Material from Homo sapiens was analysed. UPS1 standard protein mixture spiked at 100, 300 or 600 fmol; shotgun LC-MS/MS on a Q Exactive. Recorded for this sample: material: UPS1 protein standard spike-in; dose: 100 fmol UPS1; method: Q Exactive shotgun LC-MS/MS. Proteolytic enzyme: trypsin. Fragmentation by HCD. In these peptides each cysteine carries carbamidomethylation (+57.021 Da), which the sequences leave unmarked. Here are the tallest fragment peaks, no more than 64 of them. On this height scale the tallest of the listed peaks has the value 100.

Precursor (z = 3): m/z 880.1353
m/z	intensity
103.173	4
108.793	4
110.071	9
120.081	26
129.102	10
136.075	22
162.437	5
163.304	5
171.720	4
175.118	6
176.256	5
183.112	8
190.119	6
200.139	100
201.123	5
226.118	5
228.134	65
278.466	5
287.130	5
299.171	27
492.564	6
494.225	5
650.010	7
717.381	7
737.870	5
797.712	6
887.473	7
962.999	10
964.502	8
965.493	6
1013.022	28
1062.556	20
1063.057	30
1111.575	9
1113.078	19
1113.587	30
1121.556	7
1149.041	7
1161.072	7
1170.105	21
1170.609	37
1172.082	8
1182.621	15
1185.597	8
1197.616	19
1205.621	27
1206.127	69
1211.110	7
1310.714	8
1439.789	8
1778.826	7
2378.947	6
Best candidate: NLANTVTEEILEKAFSQFGKLER selected as M+1
How sure: good, 90%
Modified residues: none
Molecular formula: C117H189N31O38
Calculated monoisotopic mass: 2636.3810 Da
Intensity explained: 72%
Species: Homo sapiens
Measured neutral mass: 2637.384 Da (M+1 peak)
Residues the ladder does not order: N1-L2, T7-L11, S16-E22
Ion assignments: a2 = 200.139, y21²⁺ M+1 = 1206.127, b2 = 228.134, y20²⁺ M+1 = 1170.609, y18²⁺ M+1 = 1063.057, y19²⁺ M+1 = 1113.587, y17²⁺ = 1013.022, b3 = 299.171, y21²⁺ = 1205.621, imm. F = 120.081, y20²⁺ = 1170.105, y18²⁺ = 1062.556, y19²⁺ = 1113.078, y10 = 1182.621, y9 = 1111.575, y12 = 1439.789, y8 = 964.502, y11 = 1310.714, internal TV-H2O = 183.112, y1 = 175.118, internal TV = 201.123, y2-NH3 = 287.130